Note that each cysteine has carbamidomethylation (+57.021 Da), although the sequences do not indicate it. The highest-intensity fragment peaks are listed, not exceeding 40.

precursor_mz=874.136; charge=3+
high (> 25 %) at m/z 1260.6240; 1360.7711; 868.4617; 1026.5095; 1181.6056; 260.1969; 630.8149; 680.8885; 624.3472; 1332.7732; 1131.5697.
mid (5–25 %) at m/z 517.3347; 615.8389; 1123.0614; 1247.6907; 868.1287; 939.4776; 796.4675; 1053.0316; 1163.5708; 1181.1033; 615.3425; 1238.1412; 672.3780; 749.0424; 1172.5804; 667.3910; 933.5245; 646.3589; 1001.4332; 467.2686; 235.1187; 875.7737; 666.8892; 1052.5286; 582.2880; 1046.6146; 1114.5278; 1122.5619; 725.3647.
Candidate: QELGRVIHLSNLPHSGYSDSAVLK (0.90)
Calculated mass: 2619.3769 Da
Explained intensity: 85%
Bond coverage: 11 of 23
Ion assignments:
  235.1187 int. PH
  260.1969 y2
  467.2686 b8 2+
  517.3347 y5
  582.2880 y11 2+
  615.8389 b11-NH3 2+
  624.3472 b11 2+
  630.8149 y12 2+
  672.3780 b12-NH3 2+
  680.8885 b12 2+
  796.4675 b7
  868.1287 p-H2O 3+
  868.4617 p-NH3 3+
  933.5245 b8
  939.4776 y9
  1026.5095 y10
  1046.6146 b9
  1052.5286 b19 2+
  1053.0316 b19 2+ iso1
  1122.5619 b21-H2O 2+
  1123.0614 b21-NH3 2+
  1131.5697 b21 2+
  1163.5708 y11
  1172.5804 b22-NH3 2+
  1181.1033 b22 2+
  1181.6056 b22 2+ iso1
  1247.6907 b11
  1260.6240 y12
  1332.7732 a12
  1360.7711 b12

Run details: Source species: Homo sapiens. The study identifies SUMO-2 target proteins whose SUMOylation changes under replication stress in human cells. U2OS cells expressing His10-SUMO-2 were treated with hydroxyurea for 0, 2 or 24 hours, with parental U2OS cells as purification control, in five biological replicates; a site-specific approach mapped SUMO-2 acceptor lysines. The sample: strain: U2OS; treatment: untreated; time: 0 h; extract: His10-SUMO-2 conjugate purification (denaturing). Digestion enzyme: trypsin. The peptide ions were fragmented by HCD.